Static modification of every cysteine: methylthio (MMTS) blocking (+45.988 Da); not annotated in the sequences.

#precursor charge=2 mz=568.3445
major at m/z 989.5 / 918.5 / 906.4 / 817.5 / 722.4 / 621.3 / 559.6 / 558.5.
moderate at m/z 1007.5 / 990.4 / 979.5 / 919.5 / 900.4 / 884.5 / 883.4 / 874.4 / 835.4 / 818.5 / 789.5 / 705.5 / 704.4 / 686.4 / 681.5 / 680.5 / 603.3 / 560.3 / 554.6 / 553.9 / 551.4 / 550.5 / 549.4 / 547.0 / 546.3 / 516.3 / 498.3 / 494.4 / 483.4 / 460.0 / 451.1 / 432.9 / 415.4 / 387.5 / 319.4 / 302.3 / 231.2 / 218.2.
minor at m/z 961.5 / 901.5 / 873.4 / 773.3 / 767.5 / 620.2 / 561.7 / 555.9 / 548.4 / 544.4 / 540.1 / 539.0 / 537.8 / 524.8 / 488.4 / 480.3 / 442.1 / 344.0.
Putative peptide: RLVFSTITAK
P(correct): 99%
Elemental formula: C52H90N14O14; Explained intensity: 41%; Bonds covered: 7 of 9; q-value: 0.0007; Protein: 26S proteasome regulatory subunit 6B (BEMITA_LOCUS5676, A0A9P0F281); Protein positions: 335-344; Taxon: Bemisia tabaci; Neutral mass: 1134.674 Da
Interpreted peaks: 559.6 = prec-H2O^2 | 989.5 = b9 | 817.5 = b7 | 918.5 = b8 | 516.3 = b4 | 990.4 = b9+i | 704.4 = b6 | 498.3 = b4-H2O | 818.5 = b7+i | 900.4 = b8-H2O | 919.5 = b8+i | 789.5 = a7 | 686.4 = b6-H2O | 218.2 = y2 | 705.5 = b6+i | 979.5 = y9 | 488.4 = a4 | 620.2 = y6 | 767.5 = y7

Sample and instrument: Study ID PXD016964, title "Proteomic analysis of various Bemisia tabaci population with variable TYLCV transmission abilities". Source organism: Bemisia tabaci. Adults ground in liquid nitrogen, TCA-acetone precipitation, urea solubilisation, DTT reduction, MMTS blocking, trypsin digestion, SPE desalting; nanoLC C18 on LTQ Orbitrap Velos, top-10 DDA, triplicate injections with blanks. The sample: material: whole adult insects; medium: cotton seedlings. The digest was prepared with trypsin. Data acquired on LTQ Orbitrap Velos. Fragment tolerance: 0.5 m/z.